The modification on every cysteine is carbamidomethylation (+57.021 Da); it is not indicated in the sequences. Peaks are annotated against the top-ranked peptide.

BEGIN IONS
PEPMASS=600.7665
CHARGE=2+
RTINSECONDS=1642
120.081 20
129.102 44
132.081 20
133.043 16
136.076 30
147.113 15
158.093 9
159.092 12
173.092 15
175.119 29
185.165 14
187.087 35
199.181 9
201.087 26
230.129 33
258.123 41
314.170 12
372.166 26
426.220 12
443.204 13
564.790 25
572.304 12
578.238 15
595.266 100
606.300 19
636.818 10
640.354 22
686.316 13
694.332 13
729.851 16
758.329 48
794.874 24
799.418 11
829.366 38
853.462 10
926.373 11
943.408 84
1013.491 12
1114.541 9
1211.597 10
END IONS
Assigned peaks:
m/z 175.12: y1+ +R
m/z 595.27: y4+ +PYC
m/z 758.33: y5+ +Y
m/z 829.37: y6+ +A
m/z 943.41: y7+ +N
m/z 258.12: b2+ +AW
m/z 372.17: b3+ +N
m/z 443.20: b4+ +A
m/z 158.09: y1-NH3+
m/z 578.24: y4-NH3+
m/z 926.37: y7-NH3+
m/z 230.13: a2+
m/z 133.04: imm C(cam)
m/z 136.08: imm Y
m/z 159.09: imm W
Assignment: AWNAYPYCR [high, 99%]
Modifications: only the fixed ones | Monoisotopic mass: 1199.5182 Da | Precursor error: +0.2 ppm | Backbone bonds with an ion: 5 of 8 | Observed mass: 1199.518 Da
Likely co-fragmented peptide: EALICPTCNVTIHNR [z=3] - b2+ 201.09, b3+ 314.17, y3+ 426.22, y5+ 640.35, y7+ 853.46, y8+ 1013.49, y9+ 1114.54, y10+ 1211.60

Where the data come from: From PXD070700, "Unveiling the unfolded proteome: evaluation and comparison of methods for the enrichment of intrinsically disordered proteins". Sample species: Homo sapiens. Conditions of this sample: strain: MDA-MB-231; material: cells; health: breast adenocarcinoma; medium: DMEM with 10% fetal bovine serum. Enzyme used for proteolysis: trypsin. Instrument: Orbitrap Exploris 240, HCD.